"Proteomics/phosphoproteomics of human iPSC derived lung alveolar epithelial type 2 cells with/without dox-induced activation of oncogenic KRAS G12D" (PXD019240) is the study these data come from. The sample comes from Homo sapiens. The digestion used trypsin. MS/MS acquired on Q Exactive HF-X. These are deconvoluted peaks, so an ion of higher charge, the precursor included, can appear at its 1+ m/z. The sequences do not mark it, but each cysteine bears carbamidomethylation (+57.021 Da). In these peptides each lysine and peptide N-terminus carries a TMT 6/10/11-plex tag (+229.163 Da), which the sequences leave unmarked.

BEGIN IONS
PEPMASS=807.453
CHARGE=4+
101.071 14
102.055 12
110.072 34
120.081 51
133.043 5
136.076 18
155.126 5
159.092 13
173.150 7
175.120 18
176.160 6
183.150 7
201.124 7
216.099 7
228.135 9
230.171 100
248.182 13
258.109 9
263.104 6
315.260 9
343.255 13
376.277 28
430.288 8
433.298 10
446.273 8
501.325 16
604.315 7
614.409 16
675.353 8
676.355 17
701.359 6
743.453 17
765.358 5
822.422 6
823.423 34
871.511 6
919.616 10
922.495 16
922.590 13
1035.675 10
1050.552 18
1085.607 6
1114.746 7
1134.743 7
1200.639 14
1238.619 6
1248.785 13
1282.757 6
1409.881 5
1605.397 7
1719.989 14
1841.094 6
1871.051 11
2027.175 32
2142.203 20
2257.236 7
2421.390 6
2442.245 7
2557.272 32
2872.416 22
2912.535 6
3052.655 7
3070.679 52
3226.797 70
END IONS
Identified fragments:
mz,ion
376.28,y1 +K
919.62,y3 +WK
1282.76,y6 +FSE
1841.09,y9 +SNK
2027.18,y10 +W
2142.20,y11 +D
2257.24,y12 +D
343.26,b1 +I
430.29,b2 +S
501.33,b3 +A
614.41,b4 +L
743.45,b5 +E
871.51,b6 +Q
1085.61,b8 +VD
1200.64,b9 +D
315.26,a1
3226.80,p
101.07,imm(Q)
102.06,imm(E)
120.08,imm(F)
159.09,imm(W)
230.17,whole tag
Plausible peptides:
1) ISALEQVDDWSNKFSEWKK | 99%
PTMs: only the fixed ones
Formula: C137[13C]16H236N30[15N]4O41
Bond coverage: 13 of 18
Protein's organism: Homo sapiens
Precursor neutral mass: 3225.783 Da